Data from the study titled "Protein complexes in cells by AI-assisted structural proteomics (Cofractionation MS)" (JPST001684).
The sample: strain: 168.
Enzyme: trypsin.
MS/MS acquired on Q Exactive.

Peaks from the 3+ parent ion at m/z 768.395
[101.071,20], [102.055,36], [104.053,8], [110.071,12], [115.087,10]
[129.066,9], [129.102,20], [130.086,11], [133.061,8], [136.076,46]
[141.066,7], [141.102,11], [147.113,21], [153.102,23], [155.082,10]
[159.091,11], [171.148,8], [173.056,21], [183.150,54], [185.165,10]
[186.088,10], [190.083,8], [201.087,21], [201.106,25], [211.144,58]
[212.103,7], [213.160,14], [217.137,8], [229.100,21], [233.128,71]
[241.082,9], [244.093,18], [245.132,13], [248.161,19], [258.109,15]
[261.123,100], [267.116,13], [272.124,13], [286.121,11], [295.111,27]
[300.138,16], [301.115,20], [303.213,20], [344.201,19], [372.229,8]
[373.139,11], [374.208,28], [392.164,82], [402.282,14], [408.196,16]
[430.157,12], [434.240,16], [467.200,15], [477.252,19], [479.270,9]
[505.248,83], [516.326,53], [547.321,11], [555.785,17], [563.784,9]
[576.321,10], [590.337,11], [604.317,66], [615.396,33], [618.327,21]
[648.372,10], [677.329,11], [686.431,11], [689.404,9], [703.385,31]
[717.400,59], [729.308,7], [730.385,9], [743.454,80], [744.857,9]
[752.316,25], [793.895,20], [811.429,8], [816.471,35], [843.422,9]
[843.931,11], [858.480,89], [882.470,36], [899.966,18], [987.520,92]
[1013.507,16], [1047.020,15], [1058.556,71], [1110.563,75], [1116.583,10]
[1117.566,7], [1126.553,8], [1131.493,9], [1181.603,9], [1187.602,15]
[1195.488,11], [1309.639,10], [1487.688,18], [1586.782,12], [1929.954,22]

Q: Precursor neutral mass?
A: 2302.163 Da, calculated as (m/z − 1.00728) × 3.

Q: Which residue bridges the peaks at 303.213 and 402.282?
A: Peak-to-peak difference 99.069; matches valine (V), residue mass 99.068.

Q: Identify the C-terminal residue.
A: Lysine, written K.

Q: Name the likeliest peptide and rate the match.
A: IPYMLVVGDQEAEN(+0.98)GAVNVRK
ID confidence: high

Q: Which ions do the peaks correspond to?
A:
- 101.07: immonium Q
- 102.06: immonium E
- 104.05: immonium M
- 129.07: int(GA)
- 129.10: y(1)-H2O
- 130.09: y(1)-NH3
- 136.08: immonium Y
- 147.11: y(1)
- 173.06: int(GD)
- 183.15: a(2)
- 185.17: int(LV-CO)
- 201.09: int(EA)
- 211.14: b(2)
- 213.16: int(LV)
- 217.14: int(ML-CO)
- 233.13: int(PY-CO)
- 244.09: int(DQ)
- 245.13: int(ML)
- 258.11: int(QE)
- 261.12: int(PY)
- 267.12: int(YM-CO)
- 272.12: int(VGD)
- 295.11: int(YM)
- 301.12: int(GDQ)
- 303.21: y(2)
- 344.20: int(MLV)
- 372.23: y(7)++
- 374.21: b(3)
- 392.16: int(PYM)
- 402.28: y(3)
- 408.20: int(YML)
- 430.16: int(GDQE)
- 477.25: a(4)
- 505.25: b(4)
- 516.33: y(4)
- 590.34: a(5)
- 604.32: int(PYMLV)
- 615.40: y(5)
- 618.33: b(5)
- 686.43: y(6)
- 689.40: a(6)
- 703.39: int(PYMLVV)
- 717.40: b(6)
- 743.45: y(7)
- 793.90: y(15)++
- 816.47: b(7)
- 843.42: y(16)++
- 843.93: y(16)++ M+1
- 858.48: y(8)
- 899.97: y(17)++
- 987.52: y(9)
- 1047.02: y(19)++
- 1058.56: y(10)
- 1116.58: b(10)
- 1187.60: y(11)
- 1586.78: y(15)
- 1929.95: y(18)

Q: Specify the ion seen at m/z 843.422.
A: m/z 843.422 is labelled y(16)++, which refers to the last 16 residues (VVGDQEAENGAVNVRK), charge 2+.